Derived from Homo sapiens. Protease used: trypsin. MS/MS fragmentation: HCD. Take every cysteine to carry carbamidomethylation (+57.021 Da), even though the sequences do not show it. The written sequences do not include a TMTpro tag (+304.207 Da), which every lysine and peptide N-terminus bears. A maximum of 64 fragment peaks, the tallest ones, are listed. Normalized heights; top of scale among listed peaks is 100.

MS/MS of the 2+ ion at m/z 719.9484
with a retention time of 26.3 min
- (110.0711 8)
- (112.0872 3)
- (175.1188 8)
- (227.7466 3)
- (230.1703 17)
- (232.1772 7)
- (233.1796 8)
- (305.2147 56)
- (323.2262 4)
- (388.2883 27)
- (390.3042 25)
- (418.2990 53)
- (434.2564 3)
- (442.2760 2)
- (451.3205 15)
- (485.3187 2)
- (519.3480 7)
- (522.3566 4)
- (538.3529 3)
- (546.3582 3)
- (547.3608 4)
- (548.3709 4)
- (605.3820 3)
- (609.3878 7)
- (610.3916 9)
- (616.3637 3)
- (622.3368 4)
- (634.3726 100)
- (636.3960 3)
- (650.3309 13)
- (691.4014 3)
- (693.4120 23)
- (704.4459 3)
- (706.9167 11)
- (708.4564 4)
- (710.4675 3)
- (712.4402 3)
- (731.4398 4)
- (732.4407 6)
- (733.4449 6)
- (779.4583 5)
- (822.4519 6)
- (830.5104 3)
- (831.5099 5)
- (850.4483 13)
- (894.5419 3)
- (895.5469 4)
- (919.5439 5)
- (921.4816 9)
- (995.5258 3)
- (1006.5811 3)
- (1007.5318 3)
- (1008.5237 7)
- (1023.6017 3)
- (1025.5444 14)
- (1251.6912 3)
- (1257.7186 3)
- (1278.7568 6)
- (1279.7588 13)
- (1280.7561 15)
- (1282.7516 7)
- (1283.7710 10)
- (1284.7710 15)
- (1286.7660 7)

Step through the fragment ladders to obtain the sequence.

The precursor is at m/z 719.9484, its charge is 2+, and its neutral mass is 1437.882 Da.

In the y series, reading runs from the C-terminus and begins at water plus a proton (19.018):
y1 451.3205: +432.3027 = K(+304.21)
y2 522.3566: +71.0361 = A
y3 609.3878: +87.0312 = S
y4 708.4564: +99.0686 = V
Beyond the last y ion, up to the whole peptide (MH+): 730.43 = an unresolved gap

b ladder from the N-terminus, baseline proton = 1.007:
b1 418.2990: +417.2917 = L/I with the terminal +304.21
b2 546.3582: +128.0592 = Q
b4 731.4398: +185.0816 = a gap that fits A + N, or G + Q (order open)
b5 830.5104: +99.0706 = V
Beyond the last b ion, up to the whole peptide (MH+, less water): 590.37 = an unresolved gap

What the steps support is LQ[185.0816]VSAK; they leave the rest open. Mass does not tell L from I, so L stands for either.

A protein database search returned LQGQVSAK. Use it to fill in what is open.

185.0816: GQ, 185.080 by calculation
Its calculated mass is 1437.880 Da, and the precursor gives 1437.882.

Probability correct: 98%
Explained peaks: {"451.3205": "y1", "522.3566": "y2", "609.3878": "y3", "708.4564": "y4", "418.2990": "b1", "546.3582": "b2", "731.4398": "b4", "830.5104": "b5", "390.3042": "a1", "305.2147": "tag ion"}